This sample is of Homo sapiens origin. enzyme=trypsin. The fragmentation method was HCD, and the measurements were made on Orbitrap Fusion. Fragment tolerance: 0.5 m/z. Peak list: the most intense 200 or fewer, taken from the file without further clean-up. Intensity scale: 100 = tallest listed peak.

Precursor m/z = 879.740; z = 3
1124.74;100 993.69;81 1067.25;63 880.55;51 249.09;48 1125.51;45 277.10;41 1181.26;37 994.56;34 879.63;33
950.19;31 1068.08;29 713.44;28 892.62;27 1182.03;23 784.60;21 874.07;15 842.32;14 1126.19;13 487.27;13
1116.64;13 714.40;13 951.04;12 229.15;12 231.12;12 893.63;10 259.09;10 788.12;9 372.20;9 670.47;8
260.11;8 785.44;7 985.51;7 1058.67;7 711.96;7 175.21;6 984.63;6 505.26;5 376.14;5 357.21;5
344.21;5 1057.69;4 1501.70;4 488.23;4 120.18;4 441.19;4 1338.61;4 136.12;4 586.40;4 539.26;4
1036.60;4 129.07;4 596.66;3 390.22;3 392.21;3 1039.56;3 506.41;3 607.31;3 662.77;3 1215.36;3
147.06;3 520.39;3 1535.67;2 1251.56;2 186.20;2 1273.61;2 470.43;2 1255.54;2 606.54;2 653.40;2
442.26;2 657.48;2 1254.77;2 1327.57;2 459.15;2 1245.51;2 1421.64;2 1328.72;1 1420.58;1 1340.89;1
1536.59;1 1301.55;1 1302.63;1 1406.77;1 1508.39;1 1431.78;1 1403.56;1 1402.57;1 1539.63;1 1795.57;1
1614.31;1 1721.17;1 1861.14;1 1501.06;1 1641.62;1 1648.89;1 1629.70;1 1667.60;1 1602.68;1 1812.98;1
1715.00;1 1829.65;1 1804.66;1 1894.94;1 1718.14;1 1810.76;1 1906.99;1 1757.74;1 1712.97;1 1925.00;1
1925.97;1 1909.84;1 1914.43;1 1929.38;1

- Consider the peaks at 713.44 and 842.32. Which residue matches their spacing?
  The gap is 128.88, which matches glutamate (E), residue mass 129.04.

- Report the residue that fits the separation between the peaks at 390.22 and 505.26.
  For a gap of 115.04, the match is aspartate (D), with residue mass 115.03.

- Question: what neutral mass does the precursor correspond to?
  Neutral mass: 2636.198 Da; formula: (m/z − 1.00728) × 3.

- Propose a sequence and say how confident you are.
  EFIDFSDTDEVFRGHEPGQAANR
ID confidence: high

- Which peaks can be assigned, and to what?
  1124.74  y(20)++
993.69  y(18)++
1067.25  y(19)++
249.09  a(2)+
277.10  b(2)+
1181.26  y(21)++
950.19  y(17)++
713.44  y(7)+
892.62  y(16)++
784.60  y(14)++
874.07  parent-H2O+++
842.32  y(8)+
487.27  b(4)-H2O+
714.40  y(7)+ isotope
259.09  b(2)-H2O+
788.12  y(21)+++
372.20  b(3)-H2O+
670.47  y(12)++
175.21  y(1)+
984.63  y(18)-H2O++
505.26  b(4)+
357.21  y(7)++
488.23  b(4)-H2O+ isotope
120.18  immonium F
1036.60  y(10)+
596.66  y(11)++
390.22  b(3)+
662.77  y(18)+++

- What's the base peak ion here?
  Peak at m/z 1124.74, assigned y(20)++: the last 20 residues (DFSDTDEVFRGHEPGQAANR), charge 2+.

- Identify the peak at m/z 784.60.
  The ion y(14)++ accounts for m/z 784.60: the last 14 residues (EVFRGHEPGQAANR), charge 2+.

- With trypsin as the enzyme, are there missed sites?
  1 skipped, after R13.